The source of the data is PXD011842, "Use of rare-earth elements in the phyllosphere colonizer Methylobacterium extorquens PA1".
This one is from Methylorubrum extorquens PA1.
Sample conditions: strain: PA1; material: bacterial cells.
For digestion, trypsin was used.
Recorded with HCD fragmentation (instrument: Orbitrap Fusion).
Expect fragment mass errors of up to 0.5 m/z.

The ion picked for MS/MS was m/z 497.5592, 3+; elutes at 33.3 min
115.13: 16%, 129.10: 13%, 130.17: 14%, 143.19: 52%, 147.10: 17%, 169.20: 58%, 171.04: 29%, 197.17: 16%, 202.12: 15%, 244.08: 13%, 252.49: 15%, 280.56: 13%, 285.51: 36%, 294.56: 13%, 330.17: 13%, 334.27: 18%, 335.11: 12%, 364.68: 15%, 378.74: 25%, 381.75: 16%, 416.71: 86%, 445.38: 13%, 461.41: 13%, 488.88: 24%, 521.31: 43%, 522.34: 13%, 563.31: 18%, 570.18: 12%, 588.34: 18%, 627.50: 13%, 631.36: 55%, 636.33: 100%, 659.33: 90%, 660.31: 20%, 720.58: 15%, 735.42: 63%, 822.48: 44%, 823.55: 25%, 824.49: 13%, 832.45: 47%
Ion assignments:
- y3, 521.31
- y4, 636.33
- y5, 735.42
- y6, 832.45
- y6^2+, 416.71
- b2, 244.08
- b5, 588.34
- b6, 659.33
- b6^2+, 330.17
- b7^2+, 378.74
- y3 isotope, 522.34
- b6 isotope, 660.31
First choice: SRC(+57.02)PSAPVDWC(+57.02)R
P(correct): 99%
Mods: carbamidomethylation on C3 and carbamidomethylation on C11; Precursor error: +0.2 ppm; Matched intensity: 46%; Cleavages seen: 6 of 11; From protein: Arginine biosynthesis bifunctional protein ArgJ (argJ, A0AAX3WFL6); Protein's organism: Methylorubrum extorquens; Observed mass: 1489.656 Da